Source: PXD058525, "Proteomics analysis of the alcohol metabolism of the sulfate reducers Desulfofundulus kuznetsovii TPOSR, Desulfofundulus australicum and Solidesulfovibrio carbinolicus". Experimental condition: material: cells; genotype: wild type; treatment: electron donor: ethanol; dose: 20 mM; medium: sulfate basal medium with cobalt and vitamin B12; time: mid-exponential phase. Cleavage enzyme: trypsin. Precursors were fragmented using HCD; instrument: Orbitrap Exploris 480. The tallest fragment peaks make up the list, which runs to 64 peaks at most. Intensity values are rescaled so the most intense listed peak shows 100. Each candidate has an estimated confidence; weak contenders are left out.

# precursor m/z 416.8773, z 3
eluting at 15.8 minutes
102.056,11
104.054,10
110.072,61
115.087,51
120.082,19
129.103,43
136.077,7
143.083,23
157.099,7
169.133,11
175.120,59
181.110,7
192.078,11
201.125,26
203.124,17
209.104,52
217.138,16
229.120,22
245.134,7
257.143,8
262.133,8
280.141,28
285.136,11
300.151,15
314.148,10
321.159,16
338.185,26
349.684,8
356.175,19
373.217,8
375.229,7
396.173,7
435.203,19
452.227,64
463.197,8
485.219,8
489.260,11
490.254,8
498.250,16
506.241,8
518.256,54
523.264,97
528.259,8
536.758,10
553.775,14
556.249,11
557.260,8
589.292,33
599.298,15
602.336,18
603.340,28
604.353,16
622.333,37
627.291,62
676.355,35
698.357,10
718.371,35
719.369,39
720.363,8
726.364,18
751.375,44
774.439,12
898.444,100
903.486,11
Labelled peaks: {"y1+ +R": 175.120, "y2+ +Y": 338.185, "y3+ +N": 452.227, "y4+ +A": 523.264, "y4++": 262.133, "y5+ +V": 622.333, "y6+ +E": 751.375, "y7+ +F": 898.444, "y8++ +H": 518.256, "y9++ +A": 553.775, "y10++ +A": 589.292, "b2+ +AA": 143.083, "b5+ +AHF": 498.250, "b6+ +E": 627.291, "b6++": 314.148, "b7+ +V": 726.364, "y2-NH3+": 321.159, "y3-NH3+": 435.203, "y4-NH3+": 506.241, "a2+": 115.087, "a6+": 599.298, "int(AH-CO)": 181.110, "int(EV-CO)": 201.125, "int(AH)": 209.104, "int(EV)": 229.120, "int(HF-CO)": 257.143, "int(AAH)": 280.141, "int(HF)": 285.136, "int(AHF)": 356.175, "int(AHFE)": 485.219, "Imm-E": 102.056, "Imm-H": 110.072, "Imm-F": 120.082, "Imm-Y": 136.077}
Matches:
1) AAAHFEVANYR, probability 99%
Modifications: none; Share of listed intensity explained: 70%; Protein: GDP-mannose 4,6-dehydratase (gmd, A0A4V0YQZ1); Precursor neutral mass: 1247.610 Da; Order not shown by the fragments: none